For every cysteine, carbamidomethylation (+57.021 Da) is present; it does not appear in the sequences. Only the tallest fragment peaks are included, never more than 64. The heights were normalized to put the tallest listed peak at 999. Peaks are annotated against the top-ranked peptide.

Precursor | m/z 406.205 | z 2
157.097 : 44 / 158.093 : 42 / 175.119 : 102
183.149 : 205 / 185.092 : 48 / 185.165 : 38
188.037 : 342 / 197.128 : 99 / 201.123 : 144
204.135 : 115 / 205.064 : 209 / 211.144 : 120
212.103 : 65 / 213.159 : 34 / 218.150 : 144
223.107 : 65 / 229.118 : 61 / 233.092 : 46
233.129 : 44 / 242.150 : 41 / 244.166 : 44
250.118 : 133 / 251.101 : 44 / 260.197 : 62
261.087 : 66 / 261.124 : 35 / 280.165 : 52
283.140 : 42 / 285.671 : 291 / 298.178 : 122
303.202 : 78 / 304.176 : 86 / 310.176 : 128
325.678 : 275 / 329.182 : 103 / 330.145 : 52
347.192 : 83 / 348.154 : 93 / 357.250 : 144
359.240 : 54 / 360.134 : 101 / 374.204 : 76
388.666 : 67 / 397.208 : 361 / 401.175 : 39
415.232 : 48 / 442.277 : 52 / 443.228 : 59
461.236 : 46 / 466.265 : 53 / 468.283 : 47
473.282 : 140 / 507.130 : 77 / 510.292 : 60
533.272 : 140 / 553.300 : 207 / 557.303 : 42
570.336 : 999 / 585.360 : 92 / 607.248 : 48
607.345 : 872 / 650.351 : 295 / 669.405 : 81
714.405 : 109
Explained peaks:
ion	m/z
b2+	205.064
int PIS-H2O	280.165
int PIS	298.178
y5++	304.176
y2+	310.176
parent-CH4SO++	374.204
y3+	397.208
int PISY	461.236
y4+	510.292
y5+	607.345
Top hit: GM[Oxidation]PISYK
Probability correct: 0.99
Runners-up: -
Theoretical neutral mass: 810.3946 Da
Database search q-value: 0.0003
From protein: DUF302 domain-containing protein (aq_598, O66857)
Organism: Aquifex aeolicus
Measured neutral mass: 810.395 Da
Residues whose order the peaks leave open: G1-M2, Y6-K7
Another precursor seems to contribute: AAVPNALR [z=2] - y1+ 175.119, b3+ 242.150, y3+ 359.240, y4+ 473.282, y5+ 570.336, y6+ 669.405

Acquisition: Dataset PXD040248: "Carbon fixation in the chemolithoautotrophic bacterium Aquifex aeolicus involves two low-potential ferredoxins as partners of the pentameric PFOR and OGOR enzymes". Sample species: Aquifex aeolicus. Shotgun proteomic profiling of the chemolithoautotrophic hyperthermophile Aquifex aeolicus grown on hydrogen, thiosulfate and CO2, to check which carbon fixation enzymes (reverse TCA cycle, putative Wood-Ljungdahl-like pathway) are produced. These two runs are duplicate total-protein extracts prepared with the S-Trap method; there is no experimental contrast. Sample details: strain: VF5; material: cells; medium: SME mineral medium with thiosulfate under H2/CO2; time: late exponential phase; extract: total protein extract (5% SDS), S-Trap digestion. The proteins were cleaved with trypsin. The fragmentation method was HCD, and the measurements were made on Q Exactive.